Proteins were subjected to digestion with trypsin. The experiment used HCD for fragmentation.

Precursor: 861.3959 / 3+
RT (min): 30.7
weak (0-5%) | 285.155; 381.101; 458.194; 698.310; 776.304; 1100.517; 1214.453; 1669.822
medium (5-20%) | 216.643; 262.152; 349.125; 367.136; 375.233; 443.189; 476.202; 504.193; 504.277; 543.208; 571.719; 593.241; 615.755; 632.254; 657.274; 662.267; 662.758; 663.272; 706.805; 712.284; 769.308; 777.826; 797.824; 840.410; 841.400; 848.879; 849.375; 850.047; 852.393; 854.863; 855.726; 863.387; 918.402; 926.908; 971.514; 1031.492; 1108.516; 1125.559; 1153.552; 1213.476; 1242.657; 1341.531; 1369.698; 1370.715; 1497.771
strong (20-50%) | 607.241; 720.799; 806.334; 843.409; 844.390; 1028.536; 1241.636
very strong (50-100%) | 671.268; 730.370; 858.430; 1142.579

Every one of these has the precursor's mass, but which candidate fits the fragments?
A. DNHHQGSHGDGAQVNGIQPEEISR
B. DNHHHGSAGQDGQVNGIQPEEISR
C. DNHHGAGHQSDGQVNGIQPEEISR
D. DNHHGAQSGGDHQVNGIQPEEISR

Best fit: A
A count of matched b and y ions gives 27 for A, 22 for B, 22 for C and 22 for D.

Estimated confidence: 99%
Marked peaks:
y6	730.37
y10	1142.58
b13 2+	671.27
y7	858.43
y9	1028.54
b16 2+	806.33
b12 2+	607.24
b14 2+	720.80
y11	1241.64
b15 2+	777.83
y8	971.51
y7-NH3	841.40
b3	367.14
p-NH3 3+	855.73
b10 2+	543.21
b18 2+	926.91
b5	632.25
b13-NH3 2+	662.76
b11 2+	571.72
y3	375.23
y4	504.28
y2	262.15
b18-NH3 2+	918.40
b4	504.19
b16-NH3 2+	797.82
b12	1213.48
y21 2+	1108.52
b3-H2O	349.13
y7-H2O	840.41
b13-H2O 2+	662.27
a4	476.20
y14	1497.77
y10-NH3	1125.56
y20-NH3 2+	1031.49
b13	1341.53
b15-NH3 2+	769.31
y12	1369.70
b14-NH3 2+	712.28
y16	1669.82
internal-NGI	285.16
b7	776.30